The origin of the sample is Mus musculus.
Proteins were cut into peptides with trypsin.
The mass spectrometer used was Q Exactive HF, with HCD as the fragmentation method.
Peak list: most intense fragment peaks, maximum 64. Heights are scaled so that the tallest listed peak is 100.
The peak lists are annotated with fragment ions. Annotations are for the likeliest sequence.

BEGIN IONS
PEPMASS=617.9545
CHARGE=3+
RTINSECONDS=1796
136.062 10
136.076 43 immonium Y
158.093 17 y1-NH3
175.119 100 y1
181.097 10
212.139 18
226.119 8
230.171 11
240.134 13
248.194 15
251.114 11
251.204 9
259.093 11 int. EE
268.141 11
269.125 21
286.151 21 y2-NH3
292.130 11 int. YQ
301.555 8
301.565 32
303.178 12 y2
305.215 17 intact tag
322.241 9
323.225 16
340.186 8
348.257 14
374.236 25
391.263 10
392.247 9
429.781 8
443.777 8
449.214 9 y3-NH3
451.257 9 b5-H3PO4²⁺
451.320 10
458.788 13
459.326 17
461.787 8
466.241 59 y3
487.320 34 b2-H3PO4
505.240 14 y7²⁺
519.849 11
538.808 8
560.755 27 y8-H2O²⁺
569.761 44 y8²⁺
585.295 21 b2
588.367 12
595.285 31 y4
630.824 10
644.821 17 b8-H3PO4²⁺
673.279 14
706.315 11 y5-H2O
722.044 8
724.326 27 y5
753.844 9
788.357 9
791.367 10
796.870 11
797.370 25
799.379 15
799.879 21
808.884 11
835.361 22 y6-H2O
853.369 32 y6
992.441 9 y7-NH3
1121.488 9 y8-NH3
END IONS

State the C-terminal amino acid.
R = arginine.

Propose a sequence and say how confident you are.
(+304.21)-S(+79.97)IEEREEEYQR (prob. 99%)

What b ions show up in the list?
b2.

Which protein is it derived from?
cAMP-regulated phosphoprotein 21 (Arpp21, Q9DCB4), residues 278 to 288 (not unique: other genes encoding it, 2).